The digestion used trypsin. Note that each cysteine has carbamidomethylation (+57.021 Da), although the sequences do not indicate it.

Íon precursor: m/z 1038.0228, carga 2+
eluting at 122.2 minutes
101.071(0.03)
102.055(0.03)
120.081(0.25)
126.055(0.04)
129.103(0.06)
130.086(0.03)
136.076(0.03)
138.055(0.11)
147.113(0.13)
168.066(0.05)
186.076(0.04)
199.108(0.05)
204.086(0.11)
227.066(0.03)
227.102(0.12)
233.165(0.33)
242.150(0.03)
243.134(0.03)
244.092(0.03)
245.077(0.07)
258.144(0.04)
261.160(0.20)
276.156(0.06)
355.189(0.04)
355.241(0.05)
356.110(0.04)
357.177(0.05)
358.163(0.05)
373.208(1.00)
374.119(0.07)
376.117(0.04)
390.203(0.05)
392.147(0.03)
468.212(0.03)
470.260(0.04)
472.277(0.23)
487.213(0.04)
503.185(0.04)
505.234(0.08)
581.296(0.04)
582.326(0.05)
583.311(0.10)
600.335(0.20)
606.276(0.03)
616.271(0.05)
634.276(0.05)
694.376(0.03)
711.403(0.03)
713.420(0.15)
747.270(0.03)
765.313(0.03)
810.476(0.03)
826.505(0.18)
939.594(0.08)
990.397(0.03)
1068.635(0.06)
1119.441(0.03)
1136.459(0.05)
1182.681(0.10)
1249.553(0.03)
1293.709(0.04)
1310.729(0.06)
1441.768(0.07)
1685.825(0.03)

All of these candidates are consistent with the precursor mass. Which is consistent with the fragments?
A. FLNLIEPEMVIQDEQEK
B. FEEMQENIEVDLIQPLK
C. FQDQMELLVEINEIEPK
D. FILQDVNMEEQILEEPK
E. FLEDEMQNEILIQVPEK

Candidate E.

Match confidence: very strong, 99%
Identified fragments: y1 (147.11) | y2 (276.16) | y3 (373.21) | y4 (472.28) | y5 (600.34) | y6 (713.42) | y7 (826.51) | y8 (939.59) | y9 (1068.64) | y10 (1182.68) | y11 (1310.73) | y12 (1441.77) | y14 (1685.83) | b2 (261.16) | b3 (390.20) | b4 (505.23) | b5 (634.28) | b6 (765.31) | b9 (1136.46) | b10 (1249.55) | y1-H2O (129.10) | y1-NH3 (130.09) | y2-H2O (258.14) | y5-H2O (582.33) | y5-NH3 (583.31) | y11-NH3 (1293.71) | b4-H2O (487.21) | b5-H2O (616.27) | b8-NH3 (990.40) | b9-NH3 (1119.44) | a2 (233.17) | a5 (606.28) | int(PE-CO) (199.11) | int(ED-H2O) (227.07) | int(PE) (227.10) | int(IQ) (242.15) | int(LE) (243.13) | int(NE) (244.09) | int(ED) (245.08) | int(EDE-H2O) (356.11) | int(NEI) (357.18) | int(LED) (358.16) | int(EDE) (374.12) | int(DEM) (376.12) | int(NEIL) (470.26) | Q immonium (101.07) | E immonium (102.06) | F immonium (120.08)